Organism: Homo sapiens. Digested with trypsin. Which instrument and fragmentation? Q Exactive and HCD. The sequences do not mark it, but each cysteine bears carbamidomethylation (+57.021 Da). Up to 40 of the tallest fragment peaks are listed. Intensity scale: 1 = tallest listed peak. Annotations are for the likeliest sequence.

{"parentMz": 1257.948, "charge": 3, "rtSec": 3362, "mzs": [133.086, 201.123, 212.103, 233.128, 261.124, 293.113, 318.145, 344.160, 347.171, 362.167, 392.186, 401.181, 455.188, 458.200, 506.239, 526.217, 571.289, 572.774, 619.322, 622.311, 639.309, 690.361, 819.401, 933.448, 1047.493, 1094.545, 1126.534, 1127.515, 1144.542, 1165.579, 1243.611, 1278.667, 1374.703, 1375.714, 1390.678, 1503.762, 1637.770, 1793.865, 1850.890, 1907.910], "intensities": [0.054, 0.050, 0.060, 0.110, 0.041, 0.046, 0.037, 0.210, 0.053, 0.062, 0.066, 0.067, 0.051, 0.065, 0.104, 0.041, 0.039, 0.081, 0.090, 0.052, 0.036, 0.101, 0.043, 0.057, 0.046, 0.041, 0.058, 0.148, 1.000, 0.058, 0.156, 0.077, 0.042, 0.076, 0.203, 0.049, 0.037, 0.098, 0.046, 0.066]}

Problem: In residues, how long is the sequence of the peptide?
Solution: Number of residues: 35.

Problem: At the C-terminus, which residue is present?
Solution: Lysine (K)

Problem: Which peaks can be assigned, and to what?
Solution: y4 = 506.239; y5 +L = 619.322; y6 +A = 690.361; y7 +E = 819.401; y8 +N = 933.448; y9 +N = 1047.493; y10 +P = 1144.542; y10++ = 572.774; y11 +V = 1243.611; y11++ = 622.311; y12 +F = 1390.678; y13 +I = 1503.762; b2 +SL = 201.123; b10 = 1094.545; b11 +A = 1165.579; b12 +L = 1278.667; b15 +DED = 1637.770; b17 +GV = 1793.865; b18 +G = 1850.890; b19 +G = 1907.910; y2-NH3 = 261.124; y10-H2O = 1126.534; y10-NH3 = 1127.515; int(PN) = 212.103; int(GPY) = 318.145; int(PNNE) = 455.188; int(PNNEAL) = 639.309

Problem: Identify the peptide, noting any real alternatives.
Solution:
#1 SLLEETNLGHALDEDGVGGPYTIFVPNNEALNNMK (prob. 99%)

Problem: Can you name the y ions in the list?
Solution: y4, y5, y6, y7, y8, y9, y10, y11, y12 and y13.

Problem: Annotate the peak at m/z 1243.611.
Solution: The identity of the m/z 1243.611 peak is y11: the last 11 residues (VPNNEALNNMK), charge 1+.

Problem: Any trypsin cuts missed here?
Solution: Missed sites: 0.

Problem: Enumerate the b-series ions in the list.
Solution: b2, b10, b11, b12, b15, b17, b18 and b19.